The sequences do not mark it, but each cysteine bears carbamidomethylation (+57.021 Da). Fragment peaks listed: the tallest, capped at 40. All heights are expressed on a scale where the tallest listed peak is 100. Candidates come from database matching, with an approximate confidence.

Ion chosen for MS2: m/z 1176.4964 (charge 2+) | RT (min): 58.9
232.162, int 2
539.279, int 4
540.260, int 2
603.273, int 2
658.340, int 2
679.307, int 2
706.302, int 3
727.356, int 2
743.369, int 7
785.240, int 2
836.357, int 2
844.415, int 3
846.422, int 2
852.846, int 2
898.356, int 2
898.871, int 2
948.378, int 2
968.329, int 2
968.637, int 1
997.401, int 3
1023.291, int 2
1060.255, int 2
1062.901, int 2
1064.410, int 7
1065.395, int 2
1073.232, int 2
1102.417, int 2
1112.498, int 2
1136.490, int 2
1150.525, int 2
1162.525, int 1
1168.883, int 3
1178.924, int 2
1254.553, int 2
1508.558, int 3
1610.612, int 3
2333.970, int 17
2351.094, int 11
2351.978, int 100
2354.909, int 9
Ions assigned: 2351.978: precursor, 743.369: b6, 1064.410: y10, 539.279: b5-H2O, 1508.558: y14, 706.302: y6, 844.415: b7, 898.356: y16^2, 540.260: b5-NH3
Peptide call: DNLTLWTSDNQGDGEDTEEGR [90%]
PTMs: none
Cleavages seen: 5 of 20
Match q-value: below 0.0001
Neutral mass: 2350.978 Da
Residues the ladder does not order: D1-L5, S8-Q11, G12-E15, D16-R21

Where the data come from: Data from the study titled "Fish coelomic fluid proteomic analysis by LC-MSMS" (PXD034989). Digest: trypsin. MS/MS acquired on timsTOF Pro.